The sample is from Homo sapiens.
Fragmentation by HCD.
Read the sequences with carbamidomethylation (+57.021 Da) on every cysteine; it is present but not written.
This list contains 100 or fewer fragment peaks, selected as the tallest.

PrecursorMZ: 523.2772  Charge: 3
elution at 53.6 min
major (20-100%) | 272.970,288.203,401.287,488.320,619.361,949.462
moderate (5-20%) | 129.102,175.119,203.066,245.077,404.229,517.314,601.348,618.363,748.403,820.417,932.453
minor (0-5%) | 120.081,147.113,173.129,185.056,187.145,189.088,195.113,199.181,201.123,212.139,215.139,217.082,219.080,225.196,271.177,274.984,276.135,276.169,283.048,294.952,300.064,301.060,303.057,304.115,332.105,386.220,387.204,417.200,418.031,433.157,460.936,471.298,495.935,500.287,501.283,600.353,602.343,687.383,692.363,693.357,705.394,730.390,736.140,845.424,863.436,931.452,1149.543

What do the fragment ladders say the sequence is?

Precursor record: m/z 523.2772 | charge 3+ | neutral mass 1566.810 Da.

Reading from the C-terminal end, the y series starts at water plus a proton (19.018):
y1 175.119: +156.101 = R
y2 288.203: +113.084 = L/I
y3 401.287: +113.084 = L/I
y4 488.320: +87.033 = S
y5 619.361: +131.041 = M
y6 748.403: +129.042 = E
y7 863.436: +115.033 = D
Mass difference, last y ion to MH+: 704.38 = an unassigned stretch

Starting from a proton (1.007), the b series reads from the N-terminus:
b2 276.169: +275.162 = a gap (could be F + K, in either order)
b3 404.229: +128.060 = Q
b4 517.314: +113.085 = L/I
b5 618.363: +101.049 = T
b6 705.394: +87.031 = S
b7 820.417: +115.023 = D
b8 949.462: +129.045 = E

Sequence with mass gaps: [275.162 Da]QLTSDEMSLLR. Mass does not tell L from I, so L stands for either.

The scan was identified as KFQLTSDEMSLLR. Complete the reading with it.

275.162 = KF (calculated 275.163)
The peptide's calculated mass is 1566.808 Da.

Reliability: 0.99
Matched peaks: 120.08 imm F, 173.13 int. SL-CO, 175.12 y1, 185.06 int. SD-H2O, 187.15 int. LT-CO, 189.09 int. TS, 201.12 int. SL, 203.07 int. SD, 215.14 int. LT, 217.08 int. DE-CO, 219.08 int. MS, 245.08 int. DE, 271.18 y2-NH3, 276.14 int. FQ, 276.17 b2, 288.20 y2, 304.12 int. TSD, 386.22 b3-H2O, 387.20 b3-NH3, 401.29 y3, 404.23 b3, 417.20 int. LTSD, 433.16 int. TSDE, 471.30 y4-NH3, 488.32 y4, 500.29 b4-NH3, 517.31 b4, 600.35 b5-H2O, 601.35 y5-H2O, 618.36 b5, 619.36 y5, 687.38 b6-H2O, 705.39 b6, 730.39 y6-H2O, 748.40 y6, 820.42 b7, 845.42 y7-H2O, 863.44 y7, 931.45 b8-H2O, 949.46 b8